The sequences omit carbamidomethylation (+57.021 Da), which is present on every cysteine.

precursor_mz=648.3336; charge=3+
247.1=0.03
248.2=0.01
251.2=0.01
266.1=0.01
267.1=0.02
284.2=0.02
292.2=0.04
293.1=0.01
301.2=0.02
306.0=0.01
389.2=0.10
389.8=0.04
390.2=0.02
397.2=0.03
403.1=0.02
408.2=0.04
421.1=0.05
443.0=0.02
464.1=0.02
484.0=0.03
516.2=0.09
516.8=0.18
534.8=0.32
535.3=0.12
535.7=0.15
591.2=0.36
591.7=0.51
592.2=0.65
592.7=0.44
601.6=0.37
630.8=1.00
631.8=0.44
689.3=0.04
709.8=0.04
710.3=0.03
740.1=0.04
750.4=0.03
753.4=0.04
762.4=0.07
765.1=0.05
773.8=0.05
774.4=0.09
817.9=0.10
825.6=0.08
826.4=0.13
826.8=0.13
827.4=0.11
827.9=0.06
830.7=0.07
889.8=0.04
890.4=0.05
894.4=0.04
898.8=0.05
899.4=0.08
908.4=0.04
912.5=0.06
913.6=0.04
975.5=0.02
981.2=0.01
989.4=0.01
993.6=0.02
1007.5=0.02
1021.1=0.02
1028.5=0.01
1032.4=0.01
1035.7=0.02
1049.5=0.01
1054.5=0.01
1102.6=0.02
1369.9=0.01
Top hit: YKEKESEHSSLVELHK
ID confidence: good
Modifications: none | Precursor error: -0.3 ppm | Observed mass: 1941.979 Da | Stretches of unproven order: Y1-K2, K4-E7, S10-E13
Marked peaks: y14^2 826.8, y14-NH3^2 or y14-H2O^2 817.9, y7 825.6, b15^2 899.4, b14^2 830.7, y8 912.5, b3 421.1, b13^2 773.8, y8+i 913.6, b7 894.4, b2 292.2, y3 397.2, b3-H2O 403.1

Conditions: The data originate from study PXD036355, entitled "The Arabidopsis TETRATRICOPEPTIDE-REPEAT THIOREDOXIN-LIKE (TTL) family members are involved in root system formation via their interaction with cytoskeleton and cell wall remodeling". The sample comes from Arabidopsis thaliana. Conditions of this sample: material: seedlings (2-week-old); extract: anti-GFP immunoprecipitate. Protease for the digest: trypsin. Analysis was carried out on Orbitrap Fusion. Expect fragment mass errors of up to 0.5 m/z.